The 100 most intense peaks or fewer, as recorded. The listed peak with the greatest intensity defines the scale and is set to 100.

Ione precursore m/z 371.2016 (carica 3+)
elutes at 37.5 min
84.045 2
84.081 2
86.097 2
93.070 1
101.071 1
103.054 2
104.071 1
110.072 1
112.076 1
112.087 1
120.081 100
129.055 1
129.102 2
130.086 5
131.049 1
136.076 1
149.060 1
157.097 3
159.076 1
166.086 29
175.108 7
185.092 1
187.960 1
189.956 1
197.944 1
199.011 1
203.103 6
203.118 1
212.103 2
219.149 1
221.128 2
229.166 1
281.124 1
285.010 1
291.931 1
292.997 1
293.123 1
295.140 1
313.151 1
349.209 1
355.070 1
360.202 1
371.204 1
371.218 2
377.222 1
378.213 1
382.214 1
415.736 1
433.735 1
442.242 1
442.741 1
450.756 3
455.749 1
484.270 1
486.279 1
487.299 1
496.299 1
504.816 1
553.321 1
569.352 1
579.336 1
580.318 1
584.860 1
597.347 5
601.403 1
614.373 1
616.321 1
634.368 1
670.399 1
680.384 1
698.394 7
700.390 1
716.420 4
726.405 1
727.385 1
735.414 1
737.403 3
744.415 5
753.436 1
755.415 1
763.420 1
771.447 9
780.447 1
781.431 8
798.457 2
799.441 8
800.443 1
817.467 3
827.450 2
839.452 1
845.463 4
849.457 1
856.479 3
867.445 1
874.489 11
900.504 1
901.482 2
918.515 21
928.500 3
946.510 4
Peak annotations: y1 +F at 166.09, y2 +F at 313.15, b2 +TT at 203.10, b4 +KR at 487.30, b6 +PN at 698.39, b7 +T at 799.44, b8 +F at 946.51, b2-H2O at 185.09, b3-H2O++ at 157.10, b6-H2O at 680.38, b7-H2O at 781.43, b8-H2O at 928.50, a2 at 175.11, a6 at 670.40, a7 at 771.45, a8 at 918.52, precursor+++ at 371.20, int PN at 212.10, int KRPN at 496.30, immonium K-NH3 at 84.08, immonium R-NH3 at 112.09, immonium F at 120.08, b7 iso1 at 800.44
Rank 1: TTKRPNTFF (99%)
Mods: none; Formula: C51H78N14O14; Calculated monoisotopic mass: 1110.5822 Da; Explained intensity: 67%; Organism: Homo sapiens; Measured neutral mass: 1110.583 Da

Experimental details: The study covers Homo sapiens and Human immunodeficiency virus 1. Recorded for this sample: strain: CD4.221-C*12:02; material: B lymphoblastoid cells; treatment: HIV-1 NL4-3 PolV472A infection; genotype: virus Pol V472A mutant; time: 3 days post infection; extract: HLA class I peptides (W6/32 immunoprecipitation); fraction: even fraction pool. The experiment did not involve protease digestion of the sample. Instrument of acquisition: Q Exactive HF.